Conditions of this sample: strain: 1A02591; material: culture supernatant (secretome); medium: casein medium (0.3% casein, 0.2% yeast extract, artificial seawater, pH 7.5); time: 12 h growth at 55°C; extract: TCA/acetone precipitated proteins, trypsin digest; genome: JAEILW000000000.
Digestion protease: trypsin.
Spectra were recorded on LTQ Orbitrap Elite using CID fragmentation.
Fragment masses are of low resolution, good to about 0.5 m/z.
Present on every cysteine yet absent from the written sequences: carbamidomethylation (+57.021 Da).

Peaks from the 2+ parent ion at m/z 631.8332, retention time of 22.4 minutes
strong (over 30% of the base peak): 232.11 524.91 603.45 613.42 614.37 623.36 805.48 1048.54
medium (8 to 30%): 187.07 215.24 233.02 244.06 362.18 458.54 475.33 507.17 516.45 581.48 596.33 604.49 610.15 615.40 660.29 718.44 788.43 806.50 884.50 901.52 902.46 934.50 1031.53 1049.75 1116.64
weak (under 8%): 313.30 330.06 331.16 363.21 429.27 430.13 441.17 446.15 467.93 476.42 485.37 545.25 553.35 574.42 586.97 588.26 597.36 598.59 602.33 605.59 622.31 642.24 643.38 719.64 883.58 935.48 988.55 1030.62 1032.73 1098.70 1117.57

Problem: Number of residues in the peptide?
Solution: 11 residues.

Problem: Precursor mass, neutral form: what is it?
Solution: Computed: 1261.652 Da. Method: (m/z − 1.00728) × 2.

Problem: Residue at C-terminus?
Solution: Lysine, i.e. K.

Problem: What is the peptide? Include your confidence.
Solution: {"TLNESDKISQK": 0.99}

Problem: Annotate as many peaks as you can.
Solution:
| m/z | ion |
|---|---|
| 187.07 | a2 |
| 215.24 | b2 |
| 362.18 | y3 |
| 363.21 | y3 M+1 |
| 441.17 | b4-NH3 |
| 467.93 | y8++ |
| 475.33 | y4 |
| 476.42 | y4 M+1 |
| 524.91 | y9++ |
| 545.25 | b5 |
| 581.48 | y10++ |
| 603.45 | y5 |
| 604.49 | y5 M+1 |
| 642.24 | b6-H2O |
| 643.38 | b6-NH3 |
| 660.29 | b6 |
| 718.44 | y6 |
| 719.64 | y6 M+1 |
| 788.43 | b7 |
| 805.48 | y7 |
| 806.50 | y7 M+1 |
| 883.58 | b8-H2O |
| 884.50 | b8-NH3 |
| 901.52 | b8 |
| 902.46 | b8 M+1 |
| 934.50 | y8 |
| 935.48 | y8 M+1 |
| 988.55 | b9 |
| 1030.62 | y9-H2O |
| 1031.53 | y9-NH3 |
| 1032.73 | y9-NH3 M+1 |
| 1048.54 | y9 |
| 1098.70 | b10-H2O |
| 1116.64 | b10 |
| 1117.57 | b10 M+1 |